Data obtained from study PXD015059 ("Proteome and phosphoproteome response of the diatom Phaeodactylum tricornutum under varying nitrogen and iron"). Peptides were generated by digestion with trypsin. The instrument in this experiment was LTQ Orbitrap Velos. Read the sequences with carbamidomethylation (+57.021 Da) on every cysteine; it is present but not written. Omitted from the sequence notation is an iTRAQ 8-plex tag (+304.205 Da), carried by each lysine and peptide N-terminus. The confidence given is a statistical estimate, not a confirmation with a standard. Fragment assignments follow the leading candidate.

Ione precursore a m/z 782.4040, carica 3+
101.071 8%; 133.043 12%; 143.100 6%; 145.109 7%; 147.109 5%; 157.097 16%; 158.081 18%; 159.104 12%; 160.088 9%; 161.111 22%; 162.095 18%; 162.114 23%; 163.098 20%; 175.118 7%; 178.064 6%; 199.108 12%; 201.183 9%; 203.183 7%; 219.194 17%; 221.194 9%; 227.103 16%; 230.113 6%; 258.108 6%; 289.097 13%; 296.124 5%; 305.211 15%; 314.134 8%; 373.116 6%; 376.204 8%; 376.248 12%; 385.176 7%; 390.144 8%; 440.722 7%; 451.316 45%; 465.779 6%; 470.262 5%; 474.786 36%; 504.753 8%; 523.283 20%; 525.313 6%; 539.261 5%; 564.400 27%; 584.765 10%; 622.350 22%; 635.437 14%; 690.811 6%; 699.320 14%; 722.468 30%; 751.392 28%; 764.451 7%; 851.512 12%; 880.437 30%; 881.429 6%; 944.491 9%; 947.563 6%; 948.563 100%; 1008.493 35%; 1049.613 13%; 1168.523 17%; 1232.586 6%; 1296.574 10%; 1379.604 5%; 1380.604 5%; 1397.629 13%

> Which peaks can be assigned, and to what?
451.316 → y1
564.400 → y2
635.437 → y3
722.468 → y4
851.512 → y5
948.563 → y6
474.786 → y6^2+
1049.613 → y7
525.313 → y7^2+
376.248 → b1
523.283 → b2
622.350 → b3
751.392 → b4
880.437 → b5
1008.493 → b6
1168.523 → b7
1296.574 → b8
1397.629 → b9
465.779 → y6-H2O^2+
944.491 → b6-CH4SO
1232.586 → b8-CH4SO
1380.604 → b9-NH3
199.108 → int(TP)
227.103 → int(PE)
230.113 → int(QT)
258.108 → int(EQ)
289.097 → int(QC)
296.124 → int(PES-H2O)
314.134 → int(PES)
390.144 → int(CQT)
101.071 → Imm-Q
133.043 → Imm-C(cam)
305.211 → tag ion

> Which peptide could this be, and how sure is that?
AM(+15.99)VEEQCQTPESALK, secure

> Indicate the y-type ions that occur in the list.
y1, y2, y3, y4, y5, y6 and y7.

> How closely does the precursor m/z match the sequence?
Taking 782.4027 as the calculated m/z, the error equals +1.6 ppm.

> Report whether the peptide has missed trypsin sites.
Missed sites: 0.